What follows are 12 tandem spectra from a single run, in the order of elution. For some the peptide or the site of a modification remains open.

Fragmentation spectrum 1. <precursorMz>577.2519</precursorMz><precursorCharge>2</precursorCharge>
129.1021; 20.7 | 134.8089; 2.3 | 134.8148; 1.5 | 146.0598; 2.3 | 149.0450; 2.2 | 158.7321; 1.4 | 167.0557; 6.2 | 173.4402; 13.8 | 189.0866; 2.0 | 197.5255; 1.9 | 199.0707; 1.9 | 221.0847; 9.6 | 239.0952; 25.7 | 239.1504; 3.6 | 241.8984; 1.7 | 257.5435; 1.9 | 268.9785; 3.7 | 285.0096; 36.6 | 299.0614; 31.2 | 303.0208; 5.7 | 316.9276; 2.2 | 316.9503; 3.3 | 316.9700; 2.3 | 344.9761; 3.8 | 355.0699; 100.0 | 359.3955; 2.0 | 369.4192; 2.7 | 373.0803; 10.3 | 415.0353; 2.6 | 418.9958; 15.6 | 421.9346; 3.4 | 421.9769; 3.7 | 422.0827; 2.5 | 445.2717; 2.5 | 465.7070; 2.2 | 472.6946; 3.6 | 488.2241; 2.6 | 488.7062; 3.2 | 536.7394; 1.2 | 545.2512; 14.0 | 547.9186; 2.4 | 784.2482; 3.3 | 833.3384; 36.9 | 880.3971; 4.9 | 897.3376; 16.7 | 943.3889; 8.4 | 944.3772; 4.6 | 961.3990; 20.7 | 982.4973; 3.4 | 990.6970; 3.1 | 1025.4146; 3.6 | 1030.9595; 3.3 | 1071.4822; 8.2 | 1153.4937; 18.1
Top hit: not identified

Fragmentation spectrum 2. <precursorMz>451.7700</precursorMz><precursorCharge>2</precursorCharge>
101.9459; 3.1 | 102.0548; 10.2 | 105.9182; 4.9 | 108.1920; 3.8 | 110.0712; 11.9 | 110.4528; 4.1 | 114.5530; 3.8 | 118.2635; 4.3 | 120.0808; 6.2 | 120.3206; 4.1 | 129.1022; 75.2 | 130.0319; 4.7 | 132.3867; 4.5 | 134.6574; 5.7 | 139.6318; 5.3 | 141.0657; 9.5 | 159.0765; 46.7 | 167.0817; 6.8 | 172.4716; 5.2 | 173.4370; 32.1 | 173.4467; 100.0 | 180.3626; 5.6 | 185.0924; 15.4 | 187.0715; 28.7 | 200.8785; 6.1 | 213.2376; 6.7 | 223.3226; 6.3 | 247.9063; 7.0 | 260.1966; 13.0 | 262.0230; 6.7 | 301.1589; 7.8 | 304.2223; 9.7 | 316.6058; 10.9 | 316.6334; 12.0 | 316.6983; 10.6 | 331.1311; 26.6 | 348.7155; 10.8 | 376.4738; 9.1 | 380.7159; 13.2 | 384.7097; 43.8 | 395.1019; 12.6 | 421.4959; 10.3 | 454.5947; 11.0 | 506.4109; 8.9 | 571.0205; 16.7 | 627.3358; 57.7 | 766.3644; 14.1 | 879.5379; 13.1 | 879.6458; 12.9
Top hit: no confident match

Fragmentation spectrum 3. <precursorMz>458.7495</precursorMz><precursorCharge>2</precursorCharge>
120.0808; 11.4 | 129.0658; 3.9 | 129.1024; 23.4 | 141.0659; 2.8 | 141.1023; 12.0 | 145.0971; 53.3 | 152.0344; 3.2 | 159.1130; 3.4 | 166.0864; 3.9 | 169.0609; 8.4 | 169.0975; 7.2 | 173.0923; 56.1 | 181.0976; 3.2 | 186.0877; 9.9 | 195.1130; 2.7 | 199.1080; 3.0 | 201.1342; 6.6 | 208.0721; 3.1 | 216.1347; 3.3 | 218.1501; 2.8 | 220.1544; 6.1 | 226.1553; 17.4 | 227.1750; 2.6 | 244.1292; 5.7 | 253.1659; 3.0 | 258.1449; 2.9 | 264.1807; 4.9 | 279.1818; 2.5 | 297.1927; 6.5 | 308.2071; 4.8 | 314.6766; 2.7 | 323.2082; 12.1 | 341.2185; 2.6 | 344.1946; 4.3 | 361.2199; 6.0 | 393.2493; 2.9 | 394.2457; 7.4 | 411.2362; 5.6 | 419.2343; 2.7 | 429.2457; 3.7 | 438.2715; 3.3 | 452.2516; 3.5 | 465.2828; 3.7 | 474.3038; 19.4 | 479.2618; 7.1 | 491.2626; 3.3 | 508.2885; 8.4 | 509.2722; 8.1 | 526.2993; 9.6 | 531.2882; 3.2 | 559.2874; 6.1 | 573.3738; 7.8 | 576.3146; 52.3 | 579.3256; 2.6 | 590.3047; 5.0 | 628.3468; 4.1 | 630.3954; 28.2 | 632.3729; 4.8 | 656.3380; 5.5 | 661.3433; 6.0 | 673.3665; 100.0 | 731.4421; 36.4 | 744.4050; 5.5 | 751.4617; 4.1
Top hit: TAAPPKANF
Probability: 90%
Close rivals: -
Fragment ions: 120.0808 is imm F, 141.1023 is int AP-CO, 145.0971 is a2, 166.0864 is y1, 169.0975 is int AP, 173.0923 is b2, 186.0877 is int AN, 195.1130 is int PP, 216.1347 is a3, 226.1553 is int PK, 244.1292 is b3, 297.1927 is int PKA, 323.2082 is int PPK, 394.2457 is int APPK, 411.2362 is int PKAN, 479.2618 is y4, 508.2885 is int PPKAN, 559.2874 is y5-NH3, 576.3146 is y5, 656.3380 is y6-NH3, 673.3665 is y6, 744.4050 is y7

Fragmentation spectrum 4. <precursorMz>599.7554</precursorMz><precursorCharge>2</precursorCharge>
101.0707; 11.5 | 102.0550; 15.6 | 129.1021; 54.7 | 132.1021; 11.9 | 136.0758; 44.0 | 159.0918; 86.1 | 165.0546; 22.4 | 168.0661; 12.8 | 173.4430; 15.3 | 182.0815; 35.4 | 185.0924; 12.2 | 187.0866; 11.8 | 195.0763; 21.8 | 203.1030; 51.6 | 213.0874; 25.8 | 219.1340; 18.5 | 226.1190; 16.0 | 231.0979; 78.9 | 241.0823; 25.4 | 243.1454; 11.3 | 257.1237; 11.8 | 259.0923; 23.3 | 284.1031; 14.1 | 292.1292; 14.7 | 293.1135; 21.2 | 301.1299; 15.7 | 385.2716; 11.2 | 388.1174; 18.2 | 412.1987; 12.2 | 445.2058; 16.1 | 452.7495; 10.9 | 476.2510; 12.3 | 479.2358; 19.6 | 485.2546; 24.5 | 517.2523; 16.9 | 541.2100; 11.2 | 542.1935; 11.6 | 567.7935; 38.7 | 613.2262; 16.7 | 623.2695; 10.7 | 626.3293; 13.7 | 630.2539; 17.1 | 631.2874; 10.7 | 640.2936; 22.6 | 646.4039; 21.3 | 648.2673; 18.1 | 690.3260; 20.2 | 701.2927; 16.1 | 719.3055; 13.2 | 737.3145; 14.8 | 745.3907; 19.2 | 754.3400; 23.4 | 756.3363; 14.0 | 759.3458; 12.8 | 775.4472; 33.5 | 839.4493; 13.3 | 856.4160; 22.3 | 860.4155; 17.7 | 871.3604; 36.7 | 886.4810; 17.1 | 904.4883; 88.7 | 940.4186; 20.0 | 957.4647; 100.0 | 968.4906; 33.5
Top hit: EEWNKSDQY
Probability: 95%
Close rivals: -
Fragment ions: 101.0707 is imm Q, 102.0550 is a1, 136.0758 is imm Y, 159.0918 is imm W, 182.0815 is y1, 231.0979 is a2, 241.0823 is b2-H2O, 259.0923 is b2, 292.1292 is y2-H2O, 293.1135 is y2-NH3, 445.2058 is int NKSD, 541.2100 is b4-H2O, 542.1935 is b4-NH3, 623.2695 is y5-NH3, 640.2936 is y5, 737.3145 is y6-NH3, 754.3400 is y6, 756.3363 is b6-H2O, 871.3604 is b7-H2O, 940.4186 is y7

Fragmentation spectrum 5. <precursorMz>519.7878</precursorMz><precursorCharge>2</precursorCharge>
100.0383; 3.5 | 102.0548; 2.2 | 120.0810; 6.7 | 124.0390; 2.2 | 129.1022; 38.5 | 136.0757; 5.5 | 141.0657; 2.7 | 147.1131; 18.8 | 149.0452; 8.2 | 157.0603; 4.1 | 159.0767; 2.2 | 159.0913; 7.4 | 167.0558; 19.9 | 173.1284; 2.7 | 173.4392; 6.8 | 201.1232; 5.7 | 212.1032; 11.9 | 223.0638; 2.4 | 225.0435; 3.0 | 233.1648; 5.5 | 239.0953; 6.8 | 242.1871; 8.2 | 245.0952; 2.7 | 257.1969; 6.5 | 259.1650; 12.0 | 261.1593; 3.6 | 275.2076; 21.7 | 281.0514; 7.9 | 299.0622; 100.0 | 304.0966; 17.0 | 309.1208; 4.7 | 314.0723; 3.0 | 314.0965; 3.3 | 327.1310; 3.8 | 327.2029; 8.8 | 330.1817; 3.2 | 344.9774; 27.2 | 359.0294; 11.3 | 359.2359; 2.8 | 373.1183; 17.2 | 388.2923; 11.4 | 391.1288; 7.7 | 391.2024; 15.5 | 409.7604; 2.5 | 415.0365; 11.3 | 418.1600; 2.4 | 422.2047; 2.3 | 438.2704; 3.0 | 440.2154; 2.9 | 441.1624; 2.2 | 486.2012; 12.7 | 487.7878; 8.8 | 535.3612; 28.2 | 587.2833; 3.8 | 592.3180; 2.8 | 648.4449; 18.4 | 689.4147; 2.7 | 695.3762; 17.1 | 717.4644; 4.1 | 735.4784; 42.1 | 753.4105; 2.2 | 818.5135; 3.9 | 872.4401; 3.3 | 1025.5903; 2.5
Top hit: none found

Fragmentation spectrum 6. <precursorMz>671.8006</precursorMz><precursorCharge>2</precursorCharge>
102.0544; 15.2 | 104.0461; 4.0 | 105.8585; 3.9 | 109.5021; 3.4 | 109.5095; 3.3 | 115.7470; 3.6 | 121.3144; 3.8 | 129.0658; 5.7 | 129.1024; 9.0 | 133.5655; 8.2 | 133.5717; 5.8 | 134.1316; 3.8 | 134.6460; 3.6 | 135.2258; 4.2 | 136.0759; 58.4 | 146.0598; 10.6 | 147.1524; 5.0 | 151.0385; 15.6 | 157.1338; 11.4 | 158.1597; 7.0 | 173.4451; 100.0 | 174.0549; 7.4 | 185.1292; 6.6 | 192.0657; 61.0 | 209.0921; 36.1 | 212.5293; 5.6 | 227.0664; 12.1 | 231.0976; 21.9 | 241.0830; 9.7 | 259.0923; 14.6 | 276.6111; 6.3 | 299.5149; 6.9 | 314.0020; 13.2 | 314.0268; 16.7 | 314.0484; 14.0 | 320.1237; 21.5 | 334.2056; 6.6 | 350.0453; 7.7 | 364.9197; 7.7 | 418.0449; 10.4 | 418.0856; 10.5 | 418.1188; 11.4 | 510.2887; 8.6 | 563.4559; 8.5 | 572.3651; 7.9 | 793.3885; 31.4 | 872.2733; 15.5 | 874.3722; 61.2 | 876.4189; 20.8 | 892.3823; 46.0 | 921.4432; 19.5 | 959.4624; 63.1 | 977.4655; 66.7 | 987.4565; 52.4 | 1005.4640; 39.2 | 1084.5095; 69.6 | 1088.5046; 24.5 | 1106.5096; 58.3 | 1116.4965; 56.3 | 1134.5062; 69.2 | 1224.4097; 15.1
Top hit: no reliable match

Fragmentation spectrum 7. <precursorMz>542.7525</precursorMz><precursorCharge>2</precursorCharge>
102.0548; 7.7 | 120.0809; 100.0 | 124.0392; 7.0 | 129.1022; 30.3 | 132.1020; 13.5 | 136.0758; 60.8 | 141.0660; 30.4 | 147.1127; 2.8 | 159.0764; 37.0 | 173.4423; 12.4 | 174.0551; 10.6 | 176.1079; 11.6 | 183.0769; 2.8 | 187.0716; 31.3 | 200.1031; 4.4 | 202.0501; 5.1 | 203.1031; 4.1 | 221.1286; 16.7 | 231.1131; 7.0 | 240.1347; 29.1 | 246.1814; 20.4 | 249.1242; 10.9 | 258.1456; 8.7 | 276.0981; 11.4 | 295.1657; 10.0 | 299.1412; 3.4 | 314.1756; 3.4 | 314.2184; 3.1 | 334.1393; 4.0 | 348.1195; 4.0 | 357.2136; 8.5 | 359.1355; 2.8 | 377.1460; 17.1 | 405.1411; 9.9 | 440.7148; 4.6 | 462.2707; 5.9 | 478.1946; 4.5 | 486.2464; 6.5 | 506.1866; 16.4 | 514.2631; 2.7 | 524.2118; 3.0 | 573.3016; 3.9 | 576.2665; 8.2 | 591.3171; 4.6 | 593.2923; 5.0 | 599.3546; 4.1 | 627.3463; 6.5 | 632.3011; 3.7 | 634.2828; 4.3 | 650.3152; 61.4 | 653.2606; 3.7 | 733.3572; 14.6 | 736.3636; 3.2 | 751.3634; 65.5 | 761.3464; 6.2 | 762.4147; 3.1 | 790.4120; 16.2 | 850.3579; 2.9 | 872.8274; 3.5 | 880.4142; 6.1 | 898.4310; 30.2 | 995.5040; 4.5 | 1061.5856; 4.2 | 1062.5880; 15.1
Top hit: unassigned

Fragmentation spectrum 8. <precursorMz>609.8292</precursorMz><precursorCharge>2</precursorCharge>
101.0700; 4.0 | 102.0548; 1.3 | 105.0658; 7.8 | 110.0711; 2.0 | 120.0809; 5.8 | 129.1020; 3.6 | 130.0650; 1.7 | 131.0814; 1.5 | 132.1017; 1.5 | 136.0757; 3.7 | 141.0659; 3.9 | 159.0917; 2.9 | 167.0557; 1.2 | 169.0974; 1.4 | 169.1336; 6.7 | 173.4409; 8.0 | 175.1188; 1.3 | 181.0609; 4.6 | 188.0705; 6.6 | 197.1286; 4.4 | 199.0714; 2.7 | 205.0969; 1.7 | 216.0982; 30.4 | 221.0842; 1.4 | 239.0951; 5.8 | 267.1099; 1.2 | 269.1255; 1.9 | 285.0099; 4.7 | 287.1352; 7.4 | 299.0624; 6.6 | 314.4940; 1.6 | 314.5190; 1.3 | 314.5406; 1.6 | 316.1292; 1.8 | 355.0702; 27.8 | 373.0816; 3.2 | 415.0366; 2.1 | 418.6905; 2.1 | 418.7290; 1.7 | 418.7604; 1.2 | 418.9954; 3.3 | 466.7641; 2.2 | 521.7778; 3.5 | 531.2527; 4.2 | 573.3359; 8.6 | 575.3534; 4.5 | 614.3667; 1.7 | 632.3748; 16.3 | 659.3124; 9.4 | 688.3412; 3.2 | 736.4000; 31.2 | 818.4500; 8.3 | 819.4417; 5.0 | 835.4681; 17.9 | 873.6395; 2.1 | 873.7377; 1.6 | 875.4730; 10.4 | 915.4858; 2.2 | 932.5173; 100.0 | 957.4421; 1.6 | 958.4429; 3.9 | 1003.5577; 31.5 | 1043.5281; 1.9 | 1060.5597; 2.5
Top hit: SQAPVYGRDLL
Probability: 98%
Close rivals: -
Fragment ions: 101.0700 is imm Q, 132.1017 is y1, 136.0757 is imm Y, 169.0974 is int AP, 169.1336 is int PV-CO, 197.1286 is int PV, 199.0714 is b2-NH3, 216.0982 is b2, 269.1255 is b3-H2O, 287.1352 is b3, 466.7641 is y8 2+, 573.3359 is y5, 688.3412 is int PVYGRD, 736.4000 is y6, 835.4681 is y7, 915.4858 is y8-NH3, 932.5173 is y8, 957.4421 is b9-NH3, 1003.5577 is y9

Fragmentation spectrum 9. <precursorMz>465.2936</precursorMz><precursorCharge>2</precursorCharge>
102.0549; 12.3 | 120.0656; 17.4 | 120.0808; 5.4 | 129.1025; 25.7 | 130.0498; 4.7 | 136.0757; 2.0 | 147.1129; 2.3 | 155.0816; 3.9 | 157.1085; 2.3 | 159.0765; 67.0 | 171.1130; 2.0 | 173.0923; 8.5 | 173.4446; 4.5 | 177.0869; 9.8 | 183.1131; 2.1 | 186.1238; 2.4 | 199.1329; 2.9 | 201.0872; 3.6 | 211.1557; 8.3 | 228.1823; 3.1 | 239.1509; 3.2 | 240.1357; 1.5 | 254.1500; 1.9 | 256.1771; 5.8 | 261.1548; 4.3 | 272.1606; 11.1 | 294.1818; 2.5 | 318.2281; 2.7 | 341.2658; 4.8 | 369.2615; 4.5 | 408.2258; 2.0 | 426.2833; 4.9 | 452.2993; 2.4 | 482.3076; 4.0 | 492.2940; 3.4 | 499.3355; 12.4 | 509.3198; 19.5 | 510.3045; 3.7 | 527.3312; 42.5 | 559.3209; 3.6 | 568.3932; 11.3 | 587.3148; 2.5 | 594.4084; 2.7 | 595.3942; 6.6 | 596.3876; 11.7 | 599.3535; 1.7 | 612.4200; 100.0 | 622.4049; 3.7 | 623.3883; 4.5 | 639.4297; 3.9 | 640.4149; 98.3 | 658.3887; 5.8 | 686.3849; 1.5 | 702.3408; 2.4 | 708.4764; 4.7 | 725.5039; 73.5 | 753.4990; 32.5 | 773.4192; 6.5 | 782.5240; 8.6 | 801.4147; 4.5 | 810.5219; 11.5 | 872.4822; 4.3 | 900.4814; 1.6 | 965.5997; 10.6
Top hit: RVIGTLLGT
Probability: 98%
Close rivals: -
Fragment ions: 102.0549 is y1-H2O, 120.0656 is y1, 159.0765 is y2-H2O, 171.1130 is int IG, 177.0869 is y2, 228.1823 is a2, 239.1509 is b2-NH3, 256.1771 is b2, 272.1606 is y3-H2O, 341.2658 is a3, 369.2615 is b3, 426.2833 is b4, 499.3355 is a5, 509.3198 is b5-H2O, 510.3045 is b5-NH3, 527.3312 is b5, 612.4200 is a6, 622.4049 is b6-H2O, 623.3883 is b6-NH3, 640.4149 is b6, 725.5039 is a7, 753.4990 is b7, 782.5240 is a8, 810.5219 is b8

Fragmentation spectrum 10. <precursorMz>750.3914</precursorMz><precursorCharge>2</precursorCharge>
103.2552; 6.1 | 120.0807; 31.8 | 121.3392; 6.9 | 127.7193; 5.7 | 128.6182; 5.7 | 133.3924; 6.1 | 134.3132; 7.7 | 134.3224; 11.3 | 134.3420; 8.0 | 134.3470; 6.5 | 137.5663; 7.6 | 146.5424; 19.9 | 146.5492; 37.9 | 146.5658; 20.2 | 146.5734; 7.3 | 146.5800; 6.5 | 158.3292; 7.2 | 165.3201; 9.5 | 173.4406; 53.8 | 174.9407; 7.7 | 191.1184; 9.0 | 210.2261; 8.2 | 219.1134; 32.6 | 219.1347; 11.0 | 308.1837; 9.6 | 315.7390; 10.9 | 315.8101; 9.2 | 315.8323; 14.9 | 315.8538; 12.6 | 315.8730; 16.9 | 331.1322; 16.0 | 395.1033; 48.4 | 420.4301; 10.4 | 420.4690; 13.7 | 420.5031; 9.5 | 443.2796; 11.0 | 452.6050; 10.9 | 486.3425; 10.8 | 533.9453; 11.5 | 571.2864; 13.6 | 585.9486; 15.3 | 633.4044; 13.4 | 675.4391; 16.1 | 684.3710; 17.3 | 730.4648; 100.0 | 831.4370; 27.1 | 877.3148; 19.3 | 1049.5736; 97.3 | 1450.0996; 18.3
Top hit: no confident match

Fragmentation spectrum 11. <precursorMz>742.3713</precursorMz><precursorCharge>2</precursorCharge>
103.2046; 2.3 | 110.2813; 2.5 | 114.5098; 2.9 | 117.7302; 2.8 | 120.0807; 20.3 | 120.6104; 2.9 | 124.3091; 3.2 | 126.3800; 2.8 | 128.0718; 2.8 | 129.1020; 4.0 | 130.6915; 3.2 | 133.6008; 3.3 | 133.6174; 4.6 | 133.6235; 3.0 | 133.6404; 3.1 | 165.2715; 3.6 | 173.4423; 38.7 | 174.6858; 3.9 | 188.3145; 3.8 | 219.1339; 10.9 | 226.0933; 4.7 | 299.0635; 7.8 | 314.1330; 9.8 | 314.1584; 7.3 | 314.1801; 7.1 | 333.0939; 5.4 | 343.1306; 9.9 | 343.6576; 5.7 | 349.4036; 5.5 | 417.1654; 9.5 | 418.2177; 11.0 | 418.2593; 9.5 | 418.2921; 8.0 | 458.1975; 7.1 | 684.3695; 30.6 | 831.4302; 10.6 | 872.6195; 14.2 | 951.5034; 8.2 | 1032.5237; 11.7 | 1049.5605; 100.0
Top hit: unknown

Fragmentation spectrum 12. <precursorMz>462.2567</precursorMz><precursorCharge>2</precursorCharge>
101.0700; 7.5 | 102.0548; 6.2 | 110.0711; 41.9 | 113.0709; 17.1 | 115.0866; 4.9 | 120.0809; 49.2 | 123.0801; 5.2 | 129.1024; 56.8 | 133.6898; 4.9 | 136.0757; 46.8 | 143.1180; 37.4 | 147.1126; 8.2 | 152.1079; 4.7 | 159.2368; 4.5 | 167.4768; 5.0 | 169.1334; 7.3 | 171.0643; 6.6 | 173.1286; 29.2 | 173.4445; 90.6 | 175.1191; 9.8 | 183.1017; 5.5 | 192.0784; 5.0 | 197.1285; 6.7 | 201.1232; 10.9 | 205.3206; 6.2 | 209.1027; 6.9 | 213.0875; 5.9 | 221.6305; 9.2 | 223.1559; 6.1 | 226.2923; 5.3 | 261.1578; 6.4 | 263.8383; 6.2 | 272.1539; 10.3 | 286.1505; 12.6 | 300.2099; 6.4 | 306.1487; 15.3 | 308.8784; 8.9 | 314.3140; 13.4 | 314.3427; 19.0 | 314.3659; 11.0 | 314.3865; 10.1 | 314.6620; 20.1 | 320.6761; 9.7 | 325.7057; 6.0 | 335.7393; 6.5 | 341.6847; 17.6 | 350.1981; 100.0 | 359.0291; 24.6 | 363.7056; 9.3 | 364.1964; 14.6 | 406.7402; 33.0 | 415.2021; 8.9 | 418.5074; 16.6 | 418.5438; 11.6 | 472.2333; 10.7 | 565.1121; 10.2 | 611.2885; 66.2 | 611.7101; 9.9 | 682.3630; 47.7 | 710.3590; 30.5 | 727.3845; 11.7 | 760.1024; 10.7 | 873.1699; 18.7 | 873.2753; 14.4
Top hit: not identified

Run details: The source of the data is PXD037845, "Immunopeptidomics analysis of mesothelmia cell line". Taxon: Homo sapiens. HLA class I immunopeptidome of a patient-derived epithelioid mesothelioma cell line, explored to find candidate tumor antigens (cancer testis antigens, endogenous retrovirus-derived and modified peptides) for vaccines. HLA-I peptides were immunoprecipitated from one cell line and fractionated into 10 pooled RP-HPLC fractions, each analysed by LC-MS/MS. Peptides analyzed as is, no protease digest. The instrument was Orbitrap Fusion.